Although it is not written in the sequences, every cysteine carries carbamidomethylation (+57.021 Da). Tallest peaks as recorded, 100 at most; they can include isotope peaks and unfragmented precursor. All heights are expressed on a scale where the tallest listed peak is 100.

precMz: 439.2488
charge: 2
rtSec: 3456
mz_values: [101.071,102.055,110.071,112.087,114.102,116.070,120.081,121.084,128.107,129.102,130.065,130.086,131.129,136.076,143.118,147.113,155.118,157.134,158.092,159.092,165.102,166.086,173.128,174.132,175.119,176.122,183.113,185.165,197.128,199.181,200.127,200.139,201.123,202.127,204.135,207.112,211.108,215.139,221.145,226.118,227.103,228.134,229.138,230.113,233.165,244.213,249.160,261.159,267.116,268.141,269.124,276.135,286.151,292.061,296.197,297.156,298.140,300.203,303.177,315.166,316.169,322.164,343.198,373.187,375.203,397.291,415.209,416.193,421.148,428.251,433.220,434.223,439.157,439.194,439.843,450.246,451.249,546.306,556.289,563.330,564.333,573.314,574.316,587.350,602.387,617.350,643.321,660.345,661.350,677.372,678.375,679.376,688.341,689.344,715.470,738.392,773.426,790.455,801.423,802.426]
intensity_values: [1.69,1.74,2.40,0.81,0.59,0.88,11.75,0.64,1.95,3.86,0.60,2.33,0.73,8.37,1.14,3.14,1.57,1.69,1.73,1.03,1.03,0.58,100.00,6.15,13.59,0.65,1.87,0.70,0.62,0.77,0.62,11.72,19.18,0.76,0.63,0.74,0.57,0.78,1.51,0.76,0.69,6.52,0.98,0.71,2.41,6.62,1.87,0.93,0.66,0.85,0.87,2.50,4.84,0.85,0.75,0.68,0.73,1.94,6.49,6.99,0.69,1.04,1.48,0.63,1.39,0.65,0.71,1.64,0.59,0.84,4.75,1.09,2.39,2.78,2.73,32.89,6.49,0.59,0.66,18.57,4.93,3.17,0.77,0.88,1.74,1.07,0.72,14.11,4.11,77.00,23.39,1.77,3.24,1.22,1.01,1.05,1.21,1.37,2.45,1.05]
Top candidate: SLNIFQR - 0.99
Mods: none; Chemical formula: C39H64N12O11; Theoretical neutral mass: 876.4818 Da; Precursor mass error: +1.5 ppm
Assigned peaks:
175.119	y1
303.177	y2
450.246	y3
563.330	y4
677.372	y5
790.455	y6
201.123	b2
315.166	b3
428.251	b4
158.092	y1-NH3
286.151	y2-NH3
433.220	y3-NH3
546.306	y4-NH3
660.345	y5-NH3
773.426	y6-NH3
183.113	b2-H2O
297.156	b3-H2O
298.140	b3-NH3
173.128	a2
200.139	internal LN-CO
228.134	internal LN
233.165	internal IF-CO
261.159	internal IF
276.135	internal FQ
375.203	internal NIF
101.071	imm Q
112.087	imm R-NH3
120.081	imm F
121.084	imm F isotope
174.132	a2 isotope
176.122	y1 isotope
202.127	b2 isotope
229.138	internal LN isotope
316.169	b3 isotope
434.223	y3-NH3 isotope
451.249	y3 isotope
564.333	y4 isotope
661.350	y5-NH3 isotope
678.375	y5 isotope
679.376	y5 2nd isotope

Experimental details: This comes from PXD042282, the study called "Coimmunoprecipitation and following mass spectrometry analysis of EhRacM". The sample analysed here came from Entamoeba histolytica HM-1:IMSS. Digestion protease: trypsin. Instrument = Orbitrap Fusion Lumos.